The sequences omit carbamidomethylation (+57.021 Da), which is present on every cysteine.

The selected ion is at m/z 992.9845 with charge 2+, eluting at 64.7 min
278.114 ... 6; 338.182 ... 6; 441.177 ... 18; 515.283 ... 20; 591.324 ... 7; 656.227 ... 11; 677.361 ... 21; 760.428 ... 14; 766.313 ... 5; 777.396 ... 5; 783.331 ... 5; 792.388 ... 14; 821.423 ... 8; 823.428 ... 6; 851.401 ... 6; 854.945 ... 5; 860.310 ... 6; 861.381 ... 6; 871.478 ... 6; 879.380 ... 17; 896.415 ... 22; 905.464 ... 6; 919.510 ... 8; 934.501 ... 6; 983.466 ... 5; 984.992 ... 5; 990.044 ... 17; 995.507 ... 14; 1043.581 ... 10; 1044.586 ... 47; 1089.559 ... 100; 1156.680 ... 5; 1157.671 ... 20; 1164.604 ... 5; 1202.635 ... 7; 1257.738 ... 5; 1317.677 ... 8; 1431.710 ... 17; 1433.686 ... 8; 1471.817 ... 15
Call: YNYLNDLPSLDPELYR 0.99
PTMs: none
Mass error: -1.7 ppm
Bonds covered: 9 of 15
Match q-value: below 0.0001
Peaks accounted for:
b2+	278.114
y2+	338.182
b3+	441.177
y5+	677.361
b6+	783.331
y6+	792.388
b7-NH3+	879.380
b7+	896.415
y9+	1089.559
y10+	1202.635
y11+	1317.677
y12+	1431.710

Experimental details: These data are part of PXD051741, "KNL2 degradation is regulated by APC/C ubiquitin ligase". The material is from Arabidopsis thaliana. The sample: extract: IgG bead affinity purification, in-gel tryptic digest. Proteolysis was carried out with trypsin. Which instrument? maXis.